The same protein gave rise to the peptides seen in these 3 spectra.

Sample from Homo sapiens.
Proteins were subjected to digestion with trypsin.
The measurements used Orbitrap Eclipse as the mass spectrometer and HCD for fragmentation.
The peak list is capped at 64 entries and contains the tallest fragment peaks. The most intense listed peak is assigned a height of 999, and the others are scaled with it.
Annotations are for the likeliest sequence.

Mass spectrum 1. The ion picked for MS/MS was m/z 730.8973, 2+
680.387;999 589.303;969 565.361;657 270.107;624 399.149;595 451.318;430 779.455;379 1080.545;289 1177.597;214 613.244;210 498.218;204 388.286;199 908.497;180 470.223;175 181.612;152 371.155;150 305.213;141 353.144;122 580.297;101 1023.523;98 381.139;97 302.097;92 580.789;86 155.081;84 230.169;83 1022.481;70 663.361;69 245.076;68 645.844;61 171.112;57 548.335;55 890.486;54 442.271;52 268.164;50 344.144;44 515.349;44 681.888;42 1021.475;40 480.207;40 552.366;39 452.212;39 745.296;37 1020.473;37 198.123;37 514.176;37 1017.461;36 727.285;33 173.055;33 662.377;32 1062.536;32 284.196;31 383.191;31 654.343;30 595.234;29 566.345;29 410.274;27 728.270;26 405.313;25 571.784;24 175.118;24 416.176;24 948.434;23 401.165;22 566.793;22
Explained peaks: 451.318 y1, 565.361 y2, 680.387 y3, 779.455 y4, 908.497 y5, 1023.523 y6, 1080.545 y7, 1177.597 y8, 589.303 y8^2+, 645.844 y9^2+, 171.112 b2, 284.196 b3, 548.335 y2-NH3, 662.377 y3-H2O, 663.361 y3-NH3, 890.486 y5-H2O, 1062.536 y7-H2O, 580.297 y8-H2O^2+, 580.789 y8-NH3^2+, 155.081 internal PG, 173.055 internal GD, 245.076 internal DE, 268.164 internal GLP, 270.107 internal PGD, 302.097 internal GDE, 344.144 internal DEV, 383.191 internal LPGD, 399.149 internal PGDE, 401.165 internal GDEV, 498.218 internal PGDEV, 613.244 internal PGDEVD, 305.213 tag ion
Sequences that fit: {"LGLPGDEVDNK[TMTpro]": 0.99}

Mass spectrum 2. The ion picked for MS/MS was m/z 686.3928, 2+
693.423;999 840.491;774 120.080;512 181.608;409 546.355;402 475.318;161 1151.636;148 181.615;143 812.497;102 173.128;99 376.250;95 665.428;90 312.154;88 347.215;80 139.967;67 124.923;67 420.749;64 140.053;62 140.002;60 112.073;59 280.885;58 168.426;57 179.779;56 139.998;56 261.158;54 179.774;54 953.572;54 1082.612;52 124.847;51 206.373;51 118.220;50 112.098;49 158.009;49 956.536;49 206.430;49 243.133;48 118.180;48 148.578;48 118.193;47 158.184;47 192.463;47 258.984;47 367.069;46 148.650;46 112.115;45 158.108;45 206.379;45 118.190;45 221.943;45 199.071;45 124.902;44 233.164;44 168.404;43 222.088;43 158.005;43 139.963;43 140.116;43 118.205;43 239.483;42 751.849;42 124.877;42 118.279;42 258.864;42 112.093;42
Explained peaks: 376.250 b1, 475.318 b2, 546.355 b3, 693.423 b4, 840.491 b5, 953.572 b6, 1082.612 b7, 1151.636 b8-H2O, 665.428 a4, 812.497 a5, 233.164 internal FL-CO, 243.133 internal LE, 261.158 internal FL, 120.080 imm. F
Sequences that fit: {"[TMTpro]-AVAFFLESIA": 0.99}

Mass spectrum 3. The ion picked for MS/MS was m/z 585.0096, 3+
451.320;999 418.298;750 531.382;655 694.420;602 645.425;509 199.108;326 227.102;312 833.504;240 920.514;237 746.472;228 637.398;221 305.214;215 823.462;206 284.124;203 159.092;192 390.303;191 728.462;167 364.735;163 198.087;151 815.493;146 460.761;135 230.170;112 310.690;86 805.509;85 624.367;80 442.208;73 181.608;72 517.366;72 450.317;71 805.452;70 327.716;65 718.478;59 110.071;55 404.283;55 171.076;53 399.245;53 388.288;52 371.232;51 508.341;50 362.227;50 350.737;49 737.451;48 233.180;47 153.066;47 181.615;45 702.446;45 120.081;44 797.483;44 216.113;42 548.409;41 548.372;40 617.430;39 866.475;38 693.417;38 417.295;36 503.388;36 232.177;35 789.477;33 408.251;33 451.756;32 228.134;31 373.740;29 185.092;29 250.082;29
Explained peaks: 451.320 y1, 637.398 y2, 694.420 y3, 823.462 y4, 920.514 y5, 460.761 y5^2+, 418.298 b1, 531.382 b2, 645.425 b3, 746.472 b4, 833.504 b5, 310.690 y2-NH3^2+, 805.452 y4-H2O, 451.756 y5-H2O^2+, 728.462 b4-H2O, 815.493 b5-H2O, 390.303 a1, 503.388 a2, 617.430 a3, 718.478 a4, 805.509 a5, 185.092 internal SP, 199.108 internal PE-CO, 227.102 internal PE, 228.134 internal LN, 284.124 internal PEG, 159.092 imm. W, 305.214 tag ion
Sequences that fit: {"[TMTpro]-LLNTSPEGWK[TMTpro]": 0.99}

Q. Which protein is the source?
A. DNA-dependent protein kinase catalytic subunit (PRKDC, P78527).